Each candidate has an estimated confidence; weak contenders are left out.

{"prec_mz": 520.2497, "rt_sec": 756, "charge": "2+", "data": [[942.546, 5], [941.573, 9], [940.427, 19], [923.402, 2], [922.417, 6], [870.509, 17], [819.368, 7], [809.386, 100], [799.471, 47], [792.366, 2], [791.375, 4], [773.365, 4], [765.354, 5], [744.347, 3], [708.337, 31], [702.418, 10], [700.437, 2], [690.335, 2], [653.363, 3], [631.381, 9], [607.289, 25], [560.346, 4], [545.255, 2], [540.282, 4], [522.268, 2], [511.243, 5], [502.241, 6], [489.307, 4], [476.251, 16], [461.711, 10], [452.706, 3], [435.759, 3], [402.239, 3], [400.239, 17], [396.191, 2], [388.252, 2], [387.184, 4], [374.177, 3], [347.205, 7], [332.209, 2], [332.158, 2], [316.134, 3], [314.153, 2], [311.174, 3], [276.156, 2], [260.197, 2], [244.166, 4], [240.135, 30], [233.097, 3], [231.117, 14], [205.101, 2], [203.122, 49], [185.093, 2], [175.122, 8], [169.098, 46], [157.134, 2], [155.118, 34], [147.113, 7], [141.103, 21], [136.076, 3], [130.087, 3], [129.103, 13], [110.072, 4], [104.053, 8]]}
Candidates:
  VMTTMETAR - 0.99
Chemical formula: C41H74N12O15S2 | Precursor error: +1.0 ppm | Protein: Uncharacterized protein (DVU_3330, Q725U5) | Protein positions: 50-58 | Organism: Nitratidesulfovibrio vulgaris | Neutral mass: 1038.485 Da | Stretches of unproven order: T7-A8
Peak assignments:
| m/z | ion |
|---|---|
| 175.122 | y1 |
| 347.205 | y3 |
| 476.251 | y4 |
| 607.289 | y5 |
| 708.337 | y6 |
| 809.386 | y7 |
| 940.427 | y8 |
| 231.117 | b2 |
| 791.375 | y7-H2O |
| 792.366 | y7-NH3 |
| 396.191 | y7-H2O(2+) |
| 922.417 | y8-H2O |
| 923.402 | y8-NH3 |
| 461.711 | y8-H2O(2+) |
| 314.153 | b3-H2O |
| 203.122 | a2 |
| 511.243 | p-H2O(2+) |
| 205.101 | int. MT-CO |
| 233.097 | int. MT |
| 104.053 | imm M |

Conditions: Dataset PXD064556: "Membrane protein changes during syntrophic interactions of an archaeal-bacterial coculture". Organisms in this study: Nitratidesulfovibrio vulgaris str. Hildenborough and Methanococcus maripaludis S2. Experimental condition: material: whole cells; medium: CCMA medium, anaerobic, 37 °C; time: stationary phase. Protease: trypsin. Tandem mass spectra were obtained on Orbitrap Exploris 480 by means of HCD fragmentation.